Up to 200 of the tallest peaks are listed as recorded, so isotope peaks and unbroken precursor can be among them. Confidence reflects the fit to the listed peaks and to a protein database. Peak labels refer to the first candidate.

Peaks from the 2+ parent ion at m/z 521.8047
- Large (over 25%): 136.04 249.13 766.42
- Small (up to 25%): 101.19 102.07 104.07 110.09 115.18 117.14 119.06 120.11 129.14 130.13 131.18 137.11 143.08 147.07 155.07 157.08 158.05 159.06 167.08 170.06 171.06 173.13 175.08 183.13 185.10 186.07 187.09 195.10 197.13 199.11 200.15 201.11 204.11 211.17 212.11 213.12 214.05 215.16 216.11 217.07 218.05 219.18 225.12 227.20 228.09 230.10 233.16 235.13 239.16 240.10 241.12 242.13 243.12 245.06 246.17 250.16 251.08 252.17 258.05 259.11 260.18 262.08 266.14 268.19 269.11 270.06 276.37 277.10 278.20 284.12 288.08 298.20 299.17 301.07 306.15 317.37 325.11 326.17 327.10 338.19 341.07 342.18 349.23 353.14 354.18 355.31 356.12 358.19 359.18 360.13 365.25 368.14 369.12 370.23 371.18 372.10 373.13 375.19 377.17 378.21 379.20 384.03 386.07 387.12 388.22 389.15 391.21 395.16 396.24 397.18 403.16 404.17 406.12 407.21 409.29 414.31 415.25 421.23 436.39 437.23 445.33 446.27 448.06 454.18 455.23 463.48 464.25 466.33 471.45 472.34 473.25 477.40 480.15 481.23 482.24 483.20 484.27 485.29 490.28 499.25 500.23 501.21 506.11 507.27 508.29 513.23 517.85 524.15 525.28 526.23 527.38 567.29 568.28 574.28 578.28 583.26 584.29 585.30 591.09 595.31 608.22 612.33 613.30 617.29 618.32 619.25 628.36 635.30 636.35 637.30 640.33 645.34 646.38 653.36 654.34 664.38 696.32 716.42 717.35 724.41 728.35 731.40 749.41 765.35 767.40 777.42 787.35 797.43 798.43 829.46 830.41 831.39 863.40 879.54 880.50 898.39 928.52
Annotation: y1+ (155.07), a2+ (249.13), y2+ (268.19), b2+ (277.10), y3-H2O+ (378.21), y3-NH3+ (379.20), y3+ (396.24), y3+ isotope (397.18), y4-H2O+ (507.27), y4+ (525.28), y4+ isotope (526.23), y5-H2O+ (635.30), y5-NH3+ (636.35), y5-NH3+ isotope (637.30), y5+ (653.36), y5+ isotope (654.34), y6-NH3+ (749.41), y6+ (766.42), y6+ isotope (767.40), y7+ (879.54), y7+ isotope (880.50)
Proposed peptide: YLLQEQLK[+8.0142] (high, 99%)
Mods: a heavy SILAC label on K8
Elemental formula: C42[13C]6H79N9[15N]2O14
Mass error: -0.1 ppm
Intensity explained: 30%
Bond coverage: 7 of 7
Source protein: Lon protease homolog, mitochondrial (LONP1, P36776)
Taxon: Homo sapiens
Measured neutral mass: 1041.595 Da

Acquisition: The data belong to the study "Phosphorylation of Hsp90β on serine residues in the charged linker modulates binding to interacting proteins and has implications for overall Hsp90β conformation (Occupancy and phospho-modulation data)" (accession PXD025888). The biological source of the sample is Homo sapiens. The experiment used Orbitrap Fusion as its mass spectrometer. Fragments were measured at unit resolution, so match them within 0.5 m/z.